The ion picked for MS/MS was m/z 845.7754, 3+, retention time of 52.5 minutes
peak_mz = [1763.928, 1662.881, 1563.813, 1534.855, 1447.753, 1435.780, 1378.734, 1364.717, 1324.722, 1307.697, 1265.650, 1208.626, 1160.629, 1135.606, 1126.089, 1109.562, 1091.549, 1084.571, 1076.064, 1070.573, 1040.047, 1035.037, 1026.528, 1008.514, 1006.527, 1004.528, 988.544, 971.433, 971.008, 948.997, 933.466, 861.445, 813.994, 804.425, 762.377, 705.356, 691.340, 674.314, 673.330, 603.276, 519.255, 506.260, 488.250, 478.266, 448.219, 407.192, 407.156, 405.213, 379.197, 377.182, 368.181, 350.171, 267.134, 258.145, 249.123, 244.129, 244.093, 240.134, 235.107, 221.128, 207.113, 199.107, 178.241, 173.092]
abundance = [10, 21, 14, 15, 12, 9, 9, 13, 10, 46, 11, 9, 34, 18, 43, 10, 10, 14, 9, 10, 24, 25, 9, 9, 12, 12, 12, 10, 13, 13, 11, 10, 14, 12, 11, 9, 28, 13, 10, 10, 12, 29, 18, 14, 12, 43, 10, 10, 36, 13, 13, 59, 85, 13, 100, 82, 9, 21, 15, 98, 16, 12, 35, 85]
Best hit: TAAYVNAIEKVFKVYNEAGVTFT
Match probability: 99%
Elemental formula: C118H179N27O35
Error: -0.5 ppm
Share of listed intensity explained: 70%
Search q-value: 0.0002
Neutral mass: 2534.304 Da
Annotated peaks:
267.134,y2
368.181,y3
173.092,b2
244.129,b3
407.192,b4
506.260,b5
691.340,b7
804.425,b8
933.466,b9
1160.629,b11
1307.697,b12
1435.780,b13
1534.855,b14
971.008,b17 2+
1006.527,b18 2+
1035.037,b19 2+
1084.571,b20 2+
1208.626,b22 2+
249.123,y2-H2O
350.171,y3-H2O
488.250,b5-H2O
603.276,b6-NH3
673.330,b7-H2O
674.314,b7-NH3
1026.528,b19-NH3 2+
1076.064,b20-NH3 2+
1126.089,b21-H2O 2+
379.197,a4
478.266,a5
207.113,AY-CO internal
235.107,AY internal
240.134,EK-H2O internal
244.093,NE internal
258.145,EK internal
377.182,YVN internal
405.213,AAYV internal
407.156,YNE internal
448.219,AYVN internal

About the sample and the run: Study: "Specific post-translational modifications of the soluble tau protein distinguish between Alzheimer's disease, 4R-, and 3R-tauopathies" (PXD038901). Organism: Homo sapiens. Conditions of this sample: material: post mortem brain cortex. Digestion of the proteins employed trypsin. Which instrument and fragmentation? Orbitrap Fusion Lumos and HCD.